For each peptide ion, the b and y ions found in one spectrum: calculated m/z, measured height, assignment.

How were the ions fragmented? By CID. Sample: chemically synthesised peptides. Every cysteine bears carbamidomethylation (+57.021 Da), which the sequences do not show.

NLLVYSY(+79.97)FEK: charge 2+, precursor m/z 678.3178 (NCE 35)
228.134	100	b2
341.218	450	b3
423.224	50	y3
440.287	320	b4
564.754	50	y8++
603.350	70	b5
621.296	30	y9++
666.253	100	y4
690.382	20	b6
753.286	180	y5
916.349	999	y6
933.412	10	b7
1015.417	719	y7
1080.480	10	b8
1128.501	410	y8
1209.523	80	b9

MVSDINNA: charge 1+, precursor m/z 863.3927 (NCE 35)
318.141	110	y3
431.225	150	y4
433.175	300	b4
546.259	999	b5
633.284	460	y6
660.302	519	b6
732.352	80	y7
774.345	749	b7

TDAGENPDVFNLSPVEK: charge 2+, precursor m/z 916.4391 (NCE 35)
276.155	10	y2
375.224	10	y3
472.277	300	y4
474.183	60	b5
559.309	350	y5
588.226	140	b6
622.830	20	y11++
672.393	80	y6
679.851	40	y12++
685.279	20	b7
772.883	60	y14++
786.436	240	y7
800.306	50	b8
808.402	210	y15++
899.374	220	b9
933.504	490	y8
1032.572	90	y9
1046.443	80	b10
1147.599	60	y10
1160.485	40	b11
1244.652	999	y11
1273.570	190	b12
1358.695	290	y12
1360.602	180	b13
1487.738	20	y13
1544.759	20	y14
1556.723	20	b15
1685.765	30	b16

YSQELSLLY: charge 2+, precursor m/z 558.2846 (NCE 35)
182.081	320	y1
251.103	20	b2
295.165	170	y2
379.161	20	b3
408.249	290	y3
495.281	859	y4
508.204	120	b4
608.365	100	y5
621.288	999	b5
708.320	410	b6
737.408	30	y6
821.404	190	b7
934.488	709	b8

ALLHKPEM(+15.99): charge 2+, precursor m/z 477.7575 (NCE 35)
166.053	70	y1
185.128	150	b2
298.213	50	b3
329.155	330	y5++
385.697	999	y6++
392.149	160	y3
395.235	40	b7++
435.271	140	b4
442.239	230	y7++
520.244	280	y4
563.366	70	b5
657.302	470	y5
770.387	190	y6
789.462	80	b7

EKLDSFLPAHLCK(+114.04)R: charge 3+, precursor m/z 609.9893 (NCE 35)
243.632	20	b4++
258.145	30	b2
289.147	10	y3++
345.689	50	y4++
371.229	70	b3
414.219	140	y5++
417.257	30	y2
449.737	40	y6++
465.750	40	b8++
486.256	50	b4
498.264	599	y7++
501.269	250	b9++
554.806	400	y8++
569.798	50	b10++
573.288	110	b5
577.287	230	y3
626.340	20	b11++
628.340	290	y9++
671.856	539	y10++
690.372	110	y4
706.356	20	b12++
720.356	50	b6
729.370	759	y11++
785.912	999	y12++
827.430	60	y5
833.440	40	b7
849.959	40	y13++
898.468	20	y6
995.520	90	y7
1001.530	30	b9

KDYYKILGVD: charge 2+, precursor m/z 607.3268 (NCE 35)
233.113	67	y2
244.129	67	b2
290.135	67	y3
322.703	33	y6++
403.219	150	y4
406.221	33	b6++
407.193	83	b3
462.763	100	b7++
485.766	83	y8++
491.274	100	b8++
516.303	100	y5
540.808	999	b9++
543.279	166	y9++
570.256	416	b4
644.398	150	y6
698.351	166	b5
807.461	350	y7
811.435	183	b6
924.519	200	b7
970.524	233	y8
981.540	100	b8
1080.609	33	b9
1085.551	416	y9

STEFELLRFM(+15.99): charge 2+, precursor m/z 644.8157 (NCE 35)
313.122	559	y2
318.130	40	b3
465.198	60	b4
469.223	999	y3
486.255	20	y7++
488.759	30	b8++
550.776	170	y8++
562.293	40	b9++
582.307	390	y4
594.241	110	b5
601.300	60	y9++
695.391	230	y5
707.325	210	b6
820.409	370	b7
824.433	180	y6
971.502	170	y7
976.510	909	b8
1100.544	40	y8
1123.578	220	b9

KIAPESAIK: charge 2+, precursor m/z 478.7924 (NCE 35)
147.113	40	y1
242.186	110	b2
260.197	30	y2
313.223	120	b3
322.684	50	y6++
331.234	20	y3
358.203	20	y7++
418.266	190	y4
539.319	70	b5
547.309	20	y5
626.351	30	b6
644.361	849	y6
697.388	130	b7
715.398	549	y7
810.472	210	b8
828.483	999	y8